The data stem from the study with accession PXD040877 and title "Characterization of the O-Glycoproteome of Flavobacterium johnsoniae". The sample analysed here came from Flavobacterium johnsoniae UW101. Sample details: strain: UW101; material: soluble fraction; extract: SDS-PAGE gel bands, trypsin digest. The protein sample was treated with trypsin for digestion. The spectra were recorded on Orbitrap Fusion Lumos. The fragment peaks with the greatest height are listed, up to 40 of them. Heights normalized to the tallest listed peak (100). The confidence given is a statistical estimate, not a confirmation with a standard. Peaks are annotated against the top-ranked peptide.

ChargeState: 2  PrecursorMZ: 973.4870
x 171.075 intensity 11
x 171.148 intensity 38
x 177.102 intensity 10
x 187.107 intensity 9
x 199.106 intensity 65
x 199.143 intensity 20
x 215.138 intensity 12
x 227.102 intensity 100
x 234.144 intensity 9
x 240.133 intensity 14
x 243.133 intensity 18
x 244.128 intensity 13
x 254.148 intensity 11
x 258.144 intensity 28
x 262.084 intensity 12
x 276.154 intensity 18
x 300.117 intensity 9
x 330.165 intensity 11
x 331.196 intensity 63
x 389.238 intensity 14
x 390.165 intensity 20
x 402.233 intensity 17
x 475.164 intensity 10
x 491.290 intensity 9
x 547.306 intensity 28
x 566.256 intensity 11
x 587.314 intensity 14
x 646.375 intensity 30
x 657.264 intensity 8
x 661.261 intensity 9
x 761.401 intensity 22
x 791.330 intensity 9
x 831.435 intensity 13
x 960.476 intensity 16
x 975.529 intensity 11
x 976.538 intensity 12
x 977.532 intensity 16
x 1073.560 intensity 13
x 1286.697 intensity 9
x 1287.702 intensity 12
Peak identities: y2 +SK = 234.14; y3 +P = 331.20; y4 +A = 402.23; y6 +NA = 587.31; y8 +LM = 831.44; y9 +E = 960.48; y10 +I = 1073.56; b2 +VV = 199.14; a2 = 171.15; int(AAP) = 240.13; int(TEED) = 475.16
Peptide candidates:
1. VVSTEEDLIELMNAAPSK (0.90)
Modifications: none
Elemental formula: C83H140N20O31S
Calculated mass: 1944.9714 Da
Matched intensity: 29%
Bonds covered: 8 of 17
Protein: Mannonate dehydratase (uxuA, A5FC71)
Residues: 256-273
Organism: Flavobacterium johnsoniae